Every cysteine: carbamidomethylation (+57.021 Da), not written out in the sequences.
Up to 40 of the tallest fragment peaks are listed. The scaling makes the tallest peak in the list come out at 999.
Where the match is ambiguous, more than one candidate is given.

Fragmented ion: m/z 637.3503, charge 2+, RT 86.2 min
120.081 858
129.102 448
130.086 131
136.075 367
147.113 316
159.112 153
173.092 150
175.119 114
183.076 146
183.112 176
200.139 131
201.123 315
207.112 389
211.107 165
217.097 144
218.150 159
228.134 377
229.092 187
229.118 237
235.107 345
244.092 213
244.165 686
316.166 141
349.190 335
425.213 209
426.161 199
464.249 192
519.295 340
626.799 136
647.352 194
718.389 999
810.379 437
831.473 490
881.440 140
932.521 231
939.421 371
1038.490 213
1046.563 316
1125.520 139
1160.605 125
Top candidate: INNTIAQGIMAK
Confidence: 99%
Modified residues: none
Calculated mass: 1272.6860 Da
Intensity explained: 49%
Bonds covered: 10 of 11
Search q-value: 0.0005
Order taken from the database: G8-I9
Assignments:
120.081 858 none
129.102 448 y1-18
130.086 131 y1-17
136.075 367 none
147.113 316 y1
159.112 153 none
173.092 150 none
175.119 114 none
183.076 146 none
183.112 176 none
200.139 131 a2
201.123 315 y2-17
207.112 389 none
211.107 165 b2-17
217.097 144 none
218.150 159 y2
228.134 377 b2
229.092 187 int. NN
229.118 237 none
235.107 345 none
244.092 213 none
244.165 686 none
316.166 141 int. IMA
349.190 335 y3
425.213 209 b4-18
426.161 199 none
464.249 192 none
519.295 340 y5
626.799 136 none
647.352 194 y6
718.389 999 y7
810.379 437 none
831.473 490 y8
881.440 140 none
932.521 231 y9
939.421 371 none
1038.490 213 none
1046.563 316 y10
1125.520 139 none
1160.605 125 y11

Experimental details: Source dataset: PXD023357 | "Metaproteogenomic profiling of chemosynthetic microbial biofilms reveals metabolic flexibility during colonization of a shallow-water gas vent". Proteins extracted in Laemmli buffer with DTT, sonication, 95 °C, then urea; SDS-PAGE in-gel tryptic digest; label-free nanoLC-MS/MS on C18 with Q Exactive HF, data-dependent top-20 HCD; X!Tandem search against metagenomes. Digest: trypsin.